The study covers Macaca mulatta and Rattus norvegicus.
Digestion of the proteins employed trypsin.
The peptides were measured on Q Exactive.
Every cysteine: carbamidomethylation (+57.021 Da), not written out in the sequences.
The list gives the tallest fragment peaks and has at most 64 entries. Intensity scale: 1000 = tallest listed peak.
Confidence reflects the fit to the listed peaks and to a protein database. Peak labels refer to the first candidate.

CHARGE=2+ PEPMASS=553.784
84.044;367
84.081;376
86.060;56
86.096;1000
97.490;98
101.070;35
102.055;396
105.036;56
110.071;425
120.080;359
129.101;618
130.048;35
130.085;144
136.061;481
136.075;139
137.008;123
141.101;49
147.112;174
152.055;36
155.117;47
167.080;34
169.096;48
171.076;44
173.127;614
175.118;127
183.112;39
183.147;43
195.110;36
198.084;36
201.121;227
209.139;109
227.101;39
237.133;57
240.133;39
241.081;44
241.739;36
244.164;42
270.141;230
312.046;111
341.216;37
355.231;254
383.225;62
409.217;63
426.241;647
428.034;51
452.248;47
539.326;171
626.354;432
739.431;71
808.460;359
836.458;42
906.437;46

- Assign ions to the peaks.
  175.118 = y1, 426.241 = y4, 539.326 = y5, 626.354 = y6, 739.431 = y7, 906.437 = y8, 201.121 = b2, 409.217 = y4-NH3, 808.460 = y8-H3PO4, 183.112 = b2-H2O, 270.141 = b3-H3PO4, 383.225 = b4-H3PO4, 173.127 = a2, 86.096 = imm. L/I

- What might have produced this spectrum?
  1. SLS[+79.9663]LSLPGPR	0.99

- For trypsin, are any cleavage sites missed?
  Zero.

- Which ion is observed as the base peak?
  The peak at m/z 86.096 belongs to imm. L/I, i.e. the immonium ion of leucine or isoleucine.

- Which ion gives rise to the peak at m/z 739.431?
  The peak at m/z 739.431 is assigned to y7, which represents the last 7 residues (LSLPGPR), charge 1+.

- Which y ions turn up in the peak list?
  y1, y4, y5, y6, y7 and y8.